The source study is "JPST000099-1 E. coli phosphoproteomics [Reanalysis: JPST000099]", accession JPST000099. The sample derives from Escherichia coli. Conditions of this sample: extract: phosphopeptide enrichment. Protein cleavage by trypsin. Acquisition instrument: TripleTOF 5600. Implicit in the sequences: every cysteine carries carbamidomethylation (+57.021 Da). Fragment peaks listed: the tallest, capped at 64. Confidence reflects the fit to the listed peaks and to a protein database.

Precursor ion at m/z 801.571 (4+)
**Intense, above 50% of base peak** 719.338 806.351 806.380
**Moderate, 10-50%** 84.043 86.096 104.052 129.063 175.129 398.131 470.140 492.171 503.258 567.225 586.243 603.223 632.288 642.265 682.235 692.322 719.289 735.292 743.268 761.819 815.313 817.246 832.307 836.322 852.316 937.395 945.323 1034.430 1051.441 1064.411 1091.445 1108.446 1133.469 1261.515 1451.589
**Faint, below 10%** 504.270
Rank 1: NASNDGSEGMLGAGTGM(+15.99)DAN(+0.98)GGNGNMSSEEQAR
Est. probability: 50%
Alternative assignments: NASNDGSEGMLGAGTGM(+15.99)DANGGN(+0.98)GNMSSEEQAR [25%]; NASNDGSEGM(+15.99)LGAGTGMDAN(+0.98)GGNGNMSSEEQAR [10%]
Observed mass: 3202.255 Da
Peak annotations under the best match:
84.043,imm E-H2O
86.096,imm L/I
104.052,imm M
503.258,y4
632.288,y5
719.338,y6
761.819,y15²⁺
806.351,y7
832.307,b9
937.395,y8
945.323,b10-H2O
1034.430,y9-NH3
1051.441,y9
1064.411,y22²⁺
1091.445,y10-NH3
1133.469,b12
1261.515,b14
1451.589,y14